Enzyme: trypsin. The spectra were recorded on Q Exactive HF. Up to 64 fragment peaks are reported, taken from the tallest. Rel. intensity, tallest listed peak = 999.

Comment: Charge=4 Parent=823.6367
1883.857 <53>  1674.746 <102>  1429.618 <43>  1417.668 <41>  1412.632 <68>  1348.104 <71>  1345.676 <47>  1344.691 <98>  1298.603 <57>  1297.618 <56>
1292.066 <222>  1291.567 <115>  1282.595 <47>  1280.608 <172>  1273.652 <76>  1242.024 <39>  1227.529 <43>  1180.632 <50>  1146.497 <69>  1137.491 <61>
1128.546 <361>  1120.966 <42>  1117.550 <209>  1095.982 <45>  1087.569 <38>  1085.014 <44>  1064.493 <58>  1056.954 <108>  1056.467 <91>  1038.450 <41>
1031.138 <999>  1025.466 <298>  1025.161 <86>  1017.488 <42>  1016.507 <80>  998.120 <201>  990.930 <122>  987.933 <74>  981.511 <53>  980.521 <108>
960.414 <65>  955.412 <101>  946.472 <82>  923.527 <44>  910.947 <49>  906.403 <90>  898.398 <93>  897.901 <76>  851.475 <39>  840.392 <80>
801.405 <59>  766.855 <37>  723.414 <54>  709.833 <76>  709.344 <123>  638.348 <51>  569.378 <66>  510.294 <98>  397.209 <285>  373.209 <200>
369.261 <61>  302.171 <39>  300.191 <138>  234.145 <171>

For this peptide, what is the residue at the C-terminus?
K, that is, lysine.

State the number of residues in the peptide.
Residues: 27.

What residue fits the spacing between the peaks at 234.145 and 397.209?
The gap amounts to 163.064; the matching residue is tyrosine (Y) at residue mass 163.063.

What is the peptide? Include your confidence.
TVVIRPQEQEMADDFDHYTNTYQIYSK (prob. 99%)

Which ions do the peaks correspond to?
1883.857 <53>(unknown)  1674.746 <102>(unknown)  1429.618 <43>(unknown)  1417.668 <41>(y11)  1412.632 <68>(unknown)  1348.104 <71>(unknown)  1345.676 <47>(unknown)  1344.691 <98>(unknown)  1298.603 <57>(unknown)  1297.618 <56>(unknown)
1292.066 <222>(unknown)  1291.567 <115>(unknown)  1282.595 <47>(unknown)  1280.608 <172>(y10)  1273.652 <76>(unknown)  1242.024 <39>(unknown)  1227.529 <43>(unknown)  1180.632 <50>(b10)  1146.497 <69>(unknown)  1137.491 <61>(unknown)
1128.546 <361>(unknown)  1120.966 <42>(y18++)  1117.550 <209>(y9)  1095.982 <45>(unknown)  1087.569 <38>(unknown)  1085.014 <44>(unknown)  1064.493 <58>(unknown)  1056.954 <108>(unknown)  1056.467 <91>(y17++)  1038.450 <41>(unknown)
1031.138 <999>(y25+++)  1025.466 <298>(unknown)  1025.161 <86>(unknown)  1017.488 <42>(unknown)  1016.507 <80>(y8)  998.120 <201>(y24+++)  990.930 <122>(y16++)  987.933 <74>(unknown)  981.511 <53>(unknown)  980.521 <108>(unknown)
960.414 <65>(y23+++)  955.412 <101>(y15++)  946.472 <82>(unknown)  923.527 <44>(b8)  910.947 <49>(unknown)  906.403 <90>(unknown)  898.398 <93>(y14++ M+1)  897.901 <76>(y14++)  851.475 <39>(unknown)  840.392 <80>(y13++)
801.405 <59>(y6)  766.855 <37>(y12++)  723.414 <54>(unknown)  709.833 <76>(unknown)  709.344 <123>(y11++)  638.348 <51>(y5)  569.378 <66>(b5)  510.294 <98>(y4)  397.209 <285>(y3)  373.209 <200>(unknown)
369.261 <61>(int. VIR)  302.171 <39>(unknown)  300.191 <138>(b3)  234.145 <171>(y2)